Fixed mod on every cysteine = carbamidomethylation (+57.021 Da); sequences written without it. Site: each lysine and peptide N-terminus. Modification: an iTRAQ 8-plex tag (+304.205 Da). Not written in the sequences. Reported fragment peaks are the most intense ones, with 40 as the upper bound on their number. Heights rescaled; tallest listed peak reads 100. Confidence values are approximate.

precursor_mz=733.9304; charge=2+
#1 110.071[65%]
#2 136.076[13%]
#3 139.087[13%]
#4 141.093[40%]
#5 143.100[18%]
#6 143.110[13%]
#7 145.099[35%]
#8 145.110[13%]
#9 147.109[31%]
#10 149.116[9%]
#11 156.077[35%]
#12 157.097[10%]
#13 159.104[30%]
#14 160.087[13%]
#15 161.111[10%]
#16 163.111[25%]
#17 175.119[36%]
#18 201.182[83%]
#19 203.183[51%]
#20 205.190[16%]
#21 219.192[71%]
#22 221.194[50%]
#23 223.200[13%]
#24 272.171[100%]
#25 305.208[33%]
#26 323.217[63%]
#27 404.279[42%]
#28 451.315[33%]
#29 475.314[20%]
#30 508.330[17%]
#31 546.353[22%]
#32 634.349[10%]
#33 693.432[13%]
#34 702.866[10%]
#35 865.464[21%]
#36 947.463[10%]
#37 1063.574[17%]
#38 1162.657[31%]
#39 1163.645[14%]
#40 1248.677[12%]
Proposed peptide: VAAFHEGK [99%]
Chemical formula: C53[13C]14H107N17[15N]2O17
Mass error: -2.7 ppm
Intensity explained: 23%
Bond coverage: 6 of 7
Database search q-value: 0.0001
Measured neutral mass: 1465.846 Da
Order not shown by the fragments: H5-E6
Labelled peaks:
mz,ion
110.071,imm(H)
404.279,b1+
305.208,cleaved tag
451.315,y1+
546.353,b3+
475.314,b2+
508.330,y2+
1063.574,y7+
693.432,b4+

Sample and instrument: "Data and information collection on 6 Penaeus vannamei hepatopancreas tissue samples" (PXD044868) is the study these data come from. Sample from Penaeus vannamei. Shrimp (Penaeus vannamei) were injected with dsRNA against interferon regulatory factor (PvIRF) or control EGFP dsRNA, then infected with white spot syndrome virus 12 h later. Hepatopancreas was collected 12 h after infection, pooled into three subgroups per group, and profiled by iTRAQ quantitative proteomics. Sample details: material: hepatopancreas; treatment: white spot syndrome virus infection; time: 12 h post infection. The protein sample was treated with trypsin for digestion. Instrument for these spectra: Q Exactive HF.